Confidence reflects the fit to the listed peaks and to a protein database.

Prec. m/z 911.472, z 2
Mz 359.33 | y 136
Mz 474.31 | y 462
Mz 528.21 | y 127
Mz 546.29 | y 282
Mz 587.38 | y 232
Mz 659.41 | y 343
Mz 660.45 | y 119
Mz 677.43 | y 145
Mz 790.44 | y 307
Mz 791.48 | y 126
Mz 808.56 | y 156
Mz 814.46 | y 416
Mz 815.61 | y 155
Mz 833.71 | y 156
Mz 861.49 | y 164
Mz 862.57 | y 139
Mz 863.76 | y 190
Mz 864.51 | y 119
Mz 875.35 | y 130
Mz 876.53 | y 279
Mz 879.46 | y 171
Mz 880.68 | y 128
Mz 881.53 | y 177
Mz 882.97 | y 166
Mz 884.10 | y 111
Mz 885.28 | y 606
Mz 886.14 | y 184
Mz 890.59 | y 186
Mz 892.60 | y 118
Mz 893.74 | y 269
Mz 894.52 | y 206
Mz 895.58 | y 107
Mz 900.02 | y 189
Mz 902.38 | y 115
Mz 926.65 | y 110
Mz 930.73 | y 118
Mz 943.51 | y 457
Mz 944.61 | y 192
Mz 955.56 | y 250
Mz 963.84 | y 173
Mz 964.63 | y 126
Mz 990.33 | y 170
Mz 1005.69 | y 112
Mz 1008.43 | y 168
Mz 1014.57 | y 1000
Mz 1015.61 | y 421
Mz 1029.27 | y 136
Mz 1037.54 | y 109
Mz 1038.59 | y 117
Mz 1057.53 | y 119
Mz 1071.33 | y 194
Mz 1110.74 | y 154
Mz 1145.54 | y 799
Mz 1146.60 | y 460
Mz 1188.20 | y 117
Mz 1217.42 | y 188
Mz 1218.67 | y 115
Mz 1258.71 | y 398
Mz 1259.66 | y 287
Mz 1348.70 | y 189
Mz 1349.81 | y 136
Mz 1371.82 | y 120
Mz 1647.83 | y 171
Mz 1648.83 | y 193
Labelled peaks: y3+ (359.33), y4+ (474.31), y5+ (587.38), y7+ (814.46), y8+ (943.51), y9+ (1014.57), y10+ (1145.54), y11+ (1258.71), y12+ (1371.82), b6+ (677.43), b8+ (879.46), b9+ (1008.43), b12+ (1348.70), b15+ (1647.83), b5-H2O+ (546.29), b6-H2O+ (659.41), b7-H2O+ (790.44), b8-H2O+ (861.49), prec-H2O++ (902.38), b6-H2O+ iso1 (660.45), b7-H2O+ iso1 (791.48), y7+ iso1 (815.61), y8+ iso1 (944.61), y9+ iso1 (1015.61), y10+ iso1 (1146.60), y11+ iso1 (1259.66), b12+ iso1 (1349.81), b15+ iso1 (1648.83)
Candidate: EYGTLLMAENLLDLAR - confident, 99%
Calculated mass: 1820.9342 Da
Neutral mass: 1820.929 Da

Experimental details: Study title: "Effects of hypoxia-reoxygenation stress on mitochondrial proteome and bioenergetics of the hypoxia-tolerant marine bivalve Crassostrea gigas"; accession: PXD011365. The biological material was derived from Magallana gigas. Protein cleavage by trypsin. Tandem mass spectra were obtained by CID. MS2 resolution: low (0.5 m/z tolerance).